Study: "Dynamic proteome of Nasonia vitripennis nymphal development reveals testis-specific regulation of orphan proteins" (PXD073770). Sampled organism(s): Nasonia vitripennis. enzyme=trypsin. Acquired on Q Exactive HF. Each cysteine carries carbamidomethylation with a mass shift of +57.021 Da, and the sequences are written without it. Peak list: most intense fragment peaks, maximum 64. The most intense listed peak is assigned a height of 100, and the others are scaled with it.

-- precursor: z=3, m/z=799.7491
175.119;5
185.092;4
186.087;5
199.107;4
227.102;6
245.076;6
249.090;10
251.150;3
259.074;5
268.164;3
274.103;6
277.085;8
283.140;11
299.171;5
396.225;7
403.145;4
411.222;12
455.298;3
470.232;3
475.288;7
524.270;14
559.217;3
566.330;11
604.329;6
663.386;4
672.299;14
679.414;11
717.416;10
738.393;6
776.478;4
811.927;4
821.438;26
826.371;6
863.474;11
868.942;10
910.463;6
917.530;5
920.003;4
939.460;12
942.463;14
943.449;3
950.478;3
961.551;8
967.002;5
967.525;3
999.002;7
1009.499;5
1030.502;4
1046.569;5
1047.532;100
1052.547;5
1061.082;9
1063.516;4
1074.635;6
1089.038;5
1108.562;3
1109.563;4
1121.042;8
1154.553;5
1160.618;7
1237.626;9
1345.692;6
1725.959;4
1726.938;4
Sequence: M[Oxidation]EPGQLPGLLGQIPEPNANHLR, 99%
Mods: oxidation on M1 | Chemical formula: C104H169N31O32S | Monoisotopic mass: 2396.2271 Da | Error: -0.7 ppm | Cleavages seen: 12 of 21 | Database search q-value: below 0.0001 | Protein: Exportin-2 (100123062, A0A7M7G7W3) | Protein positions: 935-956 | Taxon: Nasonia vitripennis | Order not fixed by the main ion series: M1-E2, P3-Q5, P7-G8, P16-L21
Ions assigned:
175.119;5 [y1]
185.092;4 [?]
186.087;5 [GQ internal]
199.107;4 [EP-28 internal]
227.102;6 [EP internal]
245.076;6 [?]
249.090;10 [a2]
251.150;3 [HL internal]
259.074;5 [b2-18]
268.164;3 [LPG internal]
274.103;6 [?]
277.085;8 [b2]
283.140;11 [PGQ internal]
299.171;5 [GQL internal]
396.225;7 [PGQL internal]
403.145;4 [?]
411.222;12 [y7^2]
455.298;3 [?]
470.232;3 [?]
475.288;7 [?]
524.270;14 [y9^2]
559.217;3 [b5]
566.330;11 [PGLLGQ internal]
604.329;6 [?]
663.386;4 [?]
672.299;14 [b6]
679.414;11 [?]
717.416;10 [?]
738.393;6 [?]
776.478;4 [?]
811.927;4 [?]
821.438;26 [y7]
826.371;6 [b8]
863.474;11 [y16^2]
868.942;10 [?]
910.463;6 [?]
917.530;5 [?]
920.003;4 [?]
939.460;12 [b9]
942.463;14 [?]
943.449;3 [?]
950.478;3 [y8]
961.551;8 [?]
967.002;5 [?]
967.525;3 [?]
999.002;7 [?]
1009.499;5 [?]
1030.502;4 [y9-17]
1046.569;5 [?]
1047.532;100 [y9]
1052.547;5 [b10]
1061.082;9 [y20^2]
1063.516;4 [?]
1074.635;6 [?]
1089.038;5 [?]
1108.562;3 [?]
1109.563;4 [b11]
1121.042;8 [?]
1154.553;5 [?]
1160.618;7 [y10]
1237.626;9 [b12]
1345.692;6 [y12]
1725.959;4 [?]
1726.938;4 [?]
Probable co-eluting peptide: SADELM[Oxidation]NFSRGEESLLESQIK [z=3] - 274.103 is b3, 403.145 is b4, 475.288 is y4, 604.329 is y5, 717.416 is y6, 917.530 is y8, 1046.569 is y9